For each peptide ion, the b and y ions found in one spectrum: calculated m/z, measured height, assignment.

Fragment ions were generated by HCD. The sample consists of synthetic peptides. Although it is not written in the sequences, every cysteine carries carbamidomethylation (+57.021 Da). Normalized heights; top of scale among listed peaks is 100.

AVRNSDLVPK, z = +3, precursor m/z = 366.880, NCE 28
147.113 17 y1
171.113 5 b2
244.166 100 y2
264.648 2 b5++
322.162 5 b6++
327.214 4 b3
343.234 15 y3
441.257 7 b4
456.318 9 y4
464.764 10 y8++
514.298 5 y9++
528.289 6 b5
571.345 4 y5
643.316 39 b6
658.377 2 y6
756.400 18 b7

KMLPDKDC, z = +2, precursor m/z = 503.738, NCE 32
179.048 10 y1
260.143 6 b2
294.075 7 y2
317.629 2 y5++
357.204 1 b6++
373.227 14 b3
414.718 1 b7++
422.170 13 y3
537.197 8 y4
585.307 2 b5
634.250 100 y5
713.401 1 b6
747.334 37 y6
828.428 2 b7
878.375 13 y7

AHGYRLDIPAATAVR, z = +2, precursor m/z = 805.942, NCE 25
175.119 33 y1
209.103 14 b2
266.125 5 b3
446.272 4 y4
547.791 4 b10++
583.309 5 b11++
585.289 9 b5
633.833 8 b12++
669.352 7 b13++
685.399 18 y7
698.373 3 b6
701.894 5 y13++
718.886 6 b14++
798.483 100 y8
813.400 93 b7
913.510 7 y9
926.484 13 b8
1026.594 6 y10
1165.611 4 b11
1337.696 4 b13
1436.765 11 b14

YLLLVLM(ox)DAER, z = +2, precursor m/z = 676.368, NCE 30
175.119 13 y1
277.155 100 b2
304.162 2 y2
375.199 12 y3
375.676 5 y6++
390.239 55 b3
425.210 4 y7++
481.752 2 y8++
490.226 9 y4
503.323 13 b4
538.294 6 y9++
602.391 8 b5
637.261 24 y5
750.345 73 y6
849.413 80 y7
962.498 60 y8
1075.582 50 y9

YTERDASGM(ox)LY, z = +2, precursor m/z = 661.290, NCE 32
182.081 29 y1
265.118 4 b2
295.165 27 y2
412.183 1 b7++
440.693 9 b8++
442.201 2 y3
514.211 10 b9++
550.262 4 b4
665.289 9 b5
736.326 10 b6
823.358 14 b7
880.380 89 b8
928.419 1 y8
1027.415 100 b9
1057.462 4 y9
1140.499 10 b10
1158.510 3 y10

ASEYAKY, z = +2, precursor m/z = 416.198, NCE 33
159.076 37 b2
182.081 53 y1
288.119 7 b3
310.176 100 y2
381.213 48 y3
451.182 12 b4
544.277 42 y4
673.319 18 y5
760.351 17 y6

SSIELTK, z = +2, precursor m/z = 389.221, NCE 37
147.113 78 y1
175.071 20 b2
248.160 100 y2
361.245 32 y3
490.287 36 y4
603.371 13 y5
690.403 6 y6

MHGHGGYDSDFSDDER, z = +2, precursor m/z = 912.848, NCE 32
175.119 20 y1
269.107 65 b2
304.162 100 y2
326.128 31 b3
419.188 24 y3
463.187 12 b4
520.208 8 b5
577.230 5 b6
621.247 7 y5
740.293 4 b7
750.287 30 y13++
761.270 40 b14++
768.316 36 y6
778.798 35 y14++
847.327 28 y15++
855.320 11 b8
970.375 29 y8
1057.379 10 b10
1085.402 13 y9
1248.465 7 y10
1305.487 21 y11
1362.508 63 y12
1406.507 4 b13
1499.567 19 y13
1521.534 17 b14
1556.588 42 y14

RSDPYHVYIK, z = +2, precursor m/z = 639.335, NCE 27
147.113 15 y1
260.197 17 y2
359.167 67 b3
378.675 38 b6++
423.260 26 y3
428.209 68 b7++
509.741 100 b8++
522.329 9 y4
566.283 49 b9++
619.283 7 b5
756.342 19 b6
855.411 29 b7
919.504 43 y7
1018.474 19 b8
1121.563 2 y9
1131.558 11 b9